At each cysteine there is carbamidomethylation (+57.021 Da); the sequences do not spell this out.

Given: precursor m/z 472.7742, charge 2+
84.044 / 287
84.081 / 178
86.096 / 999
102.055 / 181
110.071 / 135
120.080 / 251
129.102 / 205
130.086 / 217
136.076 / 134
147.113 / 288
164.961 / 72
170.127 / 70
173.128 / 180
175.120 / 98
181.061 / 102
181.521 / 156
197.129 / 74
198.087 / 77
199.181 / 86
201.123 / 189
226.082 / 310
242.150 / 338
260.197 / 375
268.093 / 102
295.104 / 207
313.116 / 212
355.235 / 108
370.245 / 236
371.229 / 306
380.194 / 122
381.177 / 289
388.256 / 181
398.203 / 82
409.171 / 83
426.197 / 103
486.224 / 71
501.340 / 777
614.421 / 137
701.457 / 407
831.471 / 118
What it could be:
1) ENSLLQLK: almost certain, 99%
Elemental formula: C41H73N11O14
Precursor mass error: +0.0 ppm
Bond coverage: 6 of 7
Species: Toxoplasma gondii
Neutral mass: 943.534 Da
Annotation:
immonium E-H2O	84.044
immonium K-NH3	84.081
immonium L/I	86.096
a1	102.055
y1-H2O	129.102
y1-NH3	130.086
y1	147.113
int. SL-CO	173.128
int. SL	201.123
b2-H2O	226.082
int. LQ	242.150
y2	260.197
b3-H2O	313.116
int. LLQ	355.235
y3-H2O	370.245
y3-NH3	371.229
y3	388.256
b4-H2O	426.197
y4	501.340
y5	614.421
y6	701.457

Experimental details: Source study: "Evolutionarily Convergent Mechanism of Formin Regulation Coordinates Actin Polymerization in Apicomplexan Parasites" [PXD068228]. Sample species: Toxoplasma gondii ME49. Experimental condition: strain: ME49; extract: in-gel tryptic digest. Cleaved with trypsin. Spectra from Orbitrap Eclipse.